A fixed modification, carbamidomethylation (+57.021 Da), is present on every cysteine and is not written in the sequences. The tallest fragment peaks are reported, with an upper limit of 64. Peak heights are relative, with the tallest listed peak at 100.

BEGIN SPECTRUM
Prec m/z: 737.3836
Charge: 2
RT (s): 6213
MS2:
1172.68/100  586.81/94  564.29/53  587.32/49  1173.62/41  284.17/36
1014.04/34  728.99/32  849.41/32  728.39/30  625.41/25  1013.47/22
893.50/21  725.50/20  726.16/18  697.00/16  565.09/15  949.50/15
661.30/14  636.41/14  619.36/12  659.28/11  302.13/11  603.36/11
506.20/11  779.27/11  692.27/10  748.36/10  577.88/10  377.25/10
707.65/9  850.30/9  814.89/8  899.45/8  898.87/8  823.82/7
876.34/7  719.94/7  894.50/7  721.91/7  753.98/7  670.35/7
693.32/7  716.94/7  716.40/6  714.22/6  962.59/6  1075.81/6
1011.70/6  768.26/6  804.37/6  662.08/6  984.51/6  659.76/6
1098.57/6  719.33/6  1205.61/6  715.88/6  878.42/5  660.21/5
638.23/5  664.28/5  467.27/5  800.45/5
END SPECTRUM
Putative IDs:
1. DSVPLLTELETEK (high)
Elemental formula: C64H108N14O25 | Mass error: -5.7 ppm | Bond coverage: 8 of 12 | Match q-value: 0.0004 | Taxon: Prymnesium parvum | Measured neutral mass: 1472.753 Da | Order taken from the database: D1-S2, P4-L5, T11-K13
Identified fragments: 1172.68 y10, 586.81 y10^2+, 1173.62 y10 isotope, 284.17 b3-H2O, 849.41 y7, 728.39 p-H2O^2+, 625.41 b6, 636.41 y11^2+, 619.36 y5, 302.13 b3, 506.20 y4, 748.36 y6, 577.88 y10-H2O^2+, 377.25 y3, 850.30 y7 isotope, 962.59 y8

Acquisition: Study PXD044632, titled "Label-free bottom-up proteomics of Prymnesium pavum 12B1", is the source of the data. organism=Prymnesium parvum. The sample: strain: 12B1; material: lyophilized cell pellet; extract: tryptic peptides (urea/SDS lysate). Cleaved with trypsin. Spectra were acquired by CID fragmentation; the instrument was Orbitrap Fusion. Low-resolution MS/MS; allow 0.5 m/z on fragment masses.